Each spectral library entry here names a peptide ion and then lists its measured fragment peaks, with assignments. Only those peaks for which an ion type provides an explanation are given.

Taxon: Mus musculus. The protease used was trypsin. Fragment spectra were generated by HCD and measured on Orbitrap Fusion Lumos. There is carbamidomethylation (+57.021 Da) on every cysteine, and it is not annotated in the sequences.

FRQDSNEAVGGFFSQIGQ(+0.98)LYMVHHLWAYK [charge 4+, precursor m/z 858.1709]
216.097 0.18 internal-SQ
299.173 0.12 internal-QIG
310.176 0.13 y2
381.213 0.15 y3
439.193 0.26 b7(2+)
465.707 0.13 b8-H2O(2+)
474.710 0.22 b8(2+)
547.264 0.12 b4
567.290 0.18 y4
748.343 0.24 b6
817.423 0.18 y6
823.920 0.40 y13(2+)
877.381 0.53 b7
880.459 0.28 y14(2+)
920.427 0.21 a8
944.492 0.13 y15(2+)
948.421 1.00 b8
954.489 0.27 y7
955.493 0.28 y7 13C
988.008 0.54 y16(2+)
1019.493 0.19 a9
1047.489 0.34 b9
1053.548 0.20 y8
1061.536 0.35 y17(2+)
1104.505 0.19 b10
1161.533 0.38 b11
1163.571 0.32 y19(2+)
1183.581 0.16 y20-NH3(2+)
1184.588 0.27 y9
1192.105 0.57 y20(2+)
1241.629 0.18 y21(2+)
1308.587 0.18 b12
1347.655 0.23 y10
1460.745 0.18 y11
1461.744 0.19 y11 13C
1646.814 0.33 y13
1759.910 0.11 y14
Estimated confidence: 85%
Other possibilities: FRQDSNEAVGGFFSQIGQLYMVHHLWAYK at M+1	5%

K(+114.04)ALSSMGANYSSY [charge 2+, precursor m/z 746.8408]
129.066 0.14 internal-GA
136.075 0.95 imm Y
175.071 0.25 internal-SS
182.080 0.89 y1
243.108 0.16 internal-GAN
250.118 0.20 internal-NY-CO
269.113 1.00 y2
278.114 0.20 internal-NY
314.181 0.21 b2
338.134 0.16 y3-H2O
427.265 0.44 b3
514.298 0.21 b4
569.270 0.21 b10(2+)
601.326 0.17 b5
732.375 0.31 b6
789.394 0.30 b7
860.430 0.56 b8
974.475 0.71 b9
1137.534 0.29 b10
Estimated confidence: 99%

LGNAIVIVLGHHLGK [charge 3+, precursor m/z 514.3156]
143.118 0.17 a2
158.092 0.11 internal-NA-CO
171.113 0.32 b2
172.072 0.16 internal-GN
185.127 0.11 internal-AI
185.164 0.37 internal-IV-CO
186.087 0.19 internal-NA
204.134 0.21 y2
213.159 0.38 internal-IV
243.108 0.52 internal-GNA
251.150 0.08 internal-HL
284.197 0.13 internal-AIV
285.156 0.35 b3
299.171 0.28 internal-NAI
312.228 0.09 internal-VIV
317.219 0.16 y3
326.243 0.11 internal-IVI
328.198 0.24 a4
332.147 0.07 internal-GHH
339.165 0.20 b4-NH3
356.193 0.47 b4
381.223 0.14 y7(2+)
398.240 0.14 internal-NAIV
430.757 0.18 y8(2+)
445.232 0.14 internal-LGHH
452.252 0.09 b5-NH3
454.276 0.33 y4
469.275 0.08 b5
487.299 0.27 y9(2+)
536.835 0.39 y10(2+)
551.319 0.19 b6-NH3
568.343 0.19 b6
591.333 0.19 y5
593.374 0.30 y11(2+)
628.897 0.17 y12(2+)
648.355 0.92 y6
664.405 0.11 b7-NH3
681.427 0.07 b7
685.916 0.19 y13(2+)
705.916 0.10 y14-NH3(2+)
714.426 0.57 y14(2+)
761.441 1.00 y7
860.504 0.99 y8
973.587 0.93 y9
1072.655 0.78 y10
1185.735 0.07 y11
Estimated confidence: 99%